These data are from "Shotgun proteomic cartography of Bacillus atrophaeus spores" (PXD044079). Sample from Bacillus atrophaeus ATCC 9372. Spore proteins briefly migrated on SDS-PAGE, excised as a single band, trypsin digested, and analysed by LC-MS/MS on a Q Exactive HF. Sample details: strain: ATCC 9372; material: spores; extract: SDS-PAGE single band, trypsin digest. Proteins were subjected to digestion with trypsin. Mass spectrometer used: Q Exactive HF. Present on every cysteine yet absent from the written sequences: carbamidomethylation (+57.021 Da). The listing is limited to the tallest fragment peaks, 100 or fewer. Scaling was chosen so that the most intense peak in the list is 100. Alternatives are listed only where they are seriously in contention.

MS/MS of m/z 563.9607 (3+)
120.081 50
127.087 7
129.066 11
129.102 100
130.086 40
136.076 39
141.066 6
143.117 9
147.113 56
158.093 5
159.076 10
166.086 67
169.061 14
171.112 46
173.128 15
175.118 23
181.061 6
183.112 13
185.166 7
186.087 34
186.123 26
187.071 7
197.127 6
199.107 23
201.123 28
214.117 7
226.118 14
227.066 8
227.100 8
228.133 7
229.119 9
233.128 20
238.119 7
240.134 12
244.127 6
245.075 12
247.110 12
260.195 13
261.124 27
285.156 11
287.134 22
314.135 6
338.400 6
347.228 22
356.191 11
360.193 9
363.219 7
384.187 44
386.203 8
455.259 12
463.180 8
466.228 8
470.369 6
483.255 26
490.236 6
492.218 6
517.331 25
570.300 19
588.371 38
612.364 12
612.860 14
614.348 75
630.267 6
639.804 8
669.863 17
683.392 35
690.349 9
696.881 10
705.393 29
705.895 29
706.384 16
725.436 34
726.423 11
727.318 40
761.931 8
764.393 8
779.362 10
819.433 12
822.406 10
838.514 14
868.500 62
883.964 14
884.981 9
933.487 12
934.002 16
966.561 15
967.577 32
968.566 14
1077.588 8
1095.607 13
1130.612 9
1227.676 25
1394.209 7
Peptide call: VM[+15.9949]TDPYVGKLTFFR 0.99
Molecular formula: C79H120N18O21S | Share of listed intensity explained: 24% | Species: Bacillus atrophaeus | Precursor neutral mass: 1688.860 Da
Fragment ions: imm. F at 120.081, imm. Y at 136.076, y1-NH3 at 158.093, y1 at 175.118, b2-CH4SO at 183.112, b2 at 247.110, int. TDP at 314.135, int. PYV at 360.193, b4 at 463.180, y4 at 570.300, y10++ at 614.348, y5 at 683.392, y7 at 868.500, y8 at 967.577, y10 at 1227.676